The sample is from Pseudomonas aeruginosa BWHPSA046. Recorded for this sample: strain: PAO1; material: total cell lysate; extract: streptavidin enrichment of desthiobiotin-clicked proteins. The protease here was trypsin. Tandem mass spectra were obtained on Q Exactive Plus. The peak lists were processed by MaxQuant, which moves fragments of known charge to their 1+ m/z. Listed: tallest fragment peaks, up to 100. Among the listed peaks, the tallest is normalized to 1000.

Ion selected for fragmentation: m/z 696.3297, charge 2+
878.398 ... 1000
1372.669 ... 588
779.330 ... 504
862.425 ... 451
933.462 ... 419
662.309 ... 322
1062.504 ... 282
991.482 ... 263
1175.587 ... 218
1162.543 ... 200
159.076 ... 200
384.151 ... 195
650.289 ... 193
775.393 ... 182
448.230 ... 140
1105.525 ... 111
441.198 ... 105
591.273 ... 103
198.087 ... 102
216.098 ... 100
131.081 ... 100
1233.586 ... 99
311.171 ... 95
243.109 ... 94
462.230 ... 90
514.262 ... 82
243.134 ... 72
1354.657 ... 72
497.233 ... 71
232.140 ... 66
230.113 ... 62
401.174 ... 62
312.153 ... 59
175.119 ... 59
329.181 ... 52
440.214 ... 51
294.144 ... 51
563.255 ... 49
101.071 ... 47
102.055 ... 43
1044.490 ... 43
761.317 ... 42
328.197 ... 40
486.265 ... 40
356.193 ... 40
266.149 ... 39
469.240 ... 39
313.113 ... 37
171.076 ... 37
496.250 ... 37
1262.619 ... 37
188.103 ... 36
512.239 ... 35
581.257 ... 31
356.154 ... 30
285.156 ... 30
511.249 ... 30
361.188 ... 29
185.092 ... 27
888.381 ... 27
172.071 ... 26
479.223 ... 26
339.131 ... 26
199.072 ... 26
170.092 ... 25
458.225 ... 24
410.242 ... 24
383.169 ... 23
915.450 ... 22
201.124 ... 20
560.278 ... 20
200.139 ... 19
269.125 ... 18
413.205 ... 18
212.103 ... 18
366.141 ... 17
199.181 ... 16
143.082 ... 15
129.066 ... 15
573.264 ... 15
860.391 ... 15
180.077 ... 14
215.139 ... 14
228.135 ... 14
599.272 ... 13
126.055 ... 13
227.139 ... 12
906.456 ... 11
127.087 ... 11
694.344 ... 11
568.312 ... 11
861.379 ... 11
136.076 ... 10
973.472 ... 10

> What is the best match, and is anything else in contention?
1. SAAGNIVESDSWR, probability 99%

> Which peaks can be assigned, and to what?
175.119 y(1)
448.230 y(3)
563.255 y(4)
650.289 y(5)
779.330 y(6)
878.398 y(7)
991.482 y(8)
496.250 y(8)^2
1105.525 y(9)
1162.543 y(10)
1233.586 y(11)
159.076 b(2)
230.113 b(3)
401.174 b(5)
514.262 b(6)
761.317 y(6)-18
860.391 y(7)-18
861.379 y(7)-17
973.472 y(8)-18
573.264 y(10)-17^2
212.103 b(3)-18
269.125 b(4)-18
383.169 b(5)-18
384.151 b(5)-17
497.233 b(6)-17
131.081 a(2)
486.265 a(6)
101.071 internal-AG-28
129.066 internal-AG
143.082 internal-AA
172.071 internal-GN
200.139 internal-NI-28
228.135 internal-NI
243.109 internal-AGN
285.156 internal-GNI
356.193 internal-AGNI
102.055 immonium E

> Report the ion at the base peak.
The signal at m/z 878.398 corresponds to y(7), namely the last 7 residues (VESDSWR), charge 1+.